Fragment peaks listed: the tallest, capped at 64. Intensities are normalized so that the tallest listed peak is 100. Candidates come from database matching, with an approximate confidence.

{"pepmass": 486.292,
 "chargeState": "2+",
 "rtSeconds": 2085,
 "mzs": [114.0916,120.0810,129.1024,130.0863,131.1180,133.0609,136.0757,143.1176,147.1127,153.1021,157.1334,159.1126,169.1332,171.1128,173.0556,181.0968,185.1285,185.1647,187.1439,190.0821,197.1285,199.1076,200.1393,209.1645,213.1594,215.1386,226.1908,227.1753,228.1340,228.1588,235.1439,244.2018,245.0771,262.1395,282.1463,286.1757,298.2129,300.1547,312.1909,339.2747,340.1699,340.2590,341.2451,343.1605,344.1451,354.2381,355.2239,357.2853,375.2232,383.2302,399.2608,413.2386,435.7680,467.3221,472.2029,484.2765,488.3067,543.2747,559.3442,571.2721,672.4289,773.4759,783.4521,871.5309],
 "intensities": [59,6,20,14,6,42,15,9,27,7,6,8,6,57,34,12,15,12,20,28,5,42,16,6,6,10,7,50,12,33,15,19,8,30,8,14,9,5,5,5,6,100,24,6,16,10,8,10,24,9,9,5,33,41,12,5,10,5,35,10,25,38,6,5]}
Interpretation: TPTIAILDK
Certainty: very high
Elemental formula: C44H78N10O14
Share of listed intensity explained: 38%
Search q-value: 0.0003
Residues the ladder does not order: none
Peak identities:
129.1024  y1-H2O+
130.0863  y1-NH3+
147.1127  y1+
171.1128  a2+
181.0968  b2-H2O+
199.1076  b2+
262.1395  y2+
282.1463  b3-H2O+
286.1757  internal TIA
298.2129  internal IAI
300.1547  b3+
312.1909  internal PTI
375.2232  y3+
383.2302  internal PTIA
399.2608  internal TIAI
413.2386  b4+
435.7680  y8++
484.2765  b5+
488.3067  y4+
559.3442  y5+
672.4289  y6+
773.4759  y7+

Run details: The protease used was trypsin. Peptides were fragmented with HCD and the spectra were recorded on Q Exactive HF.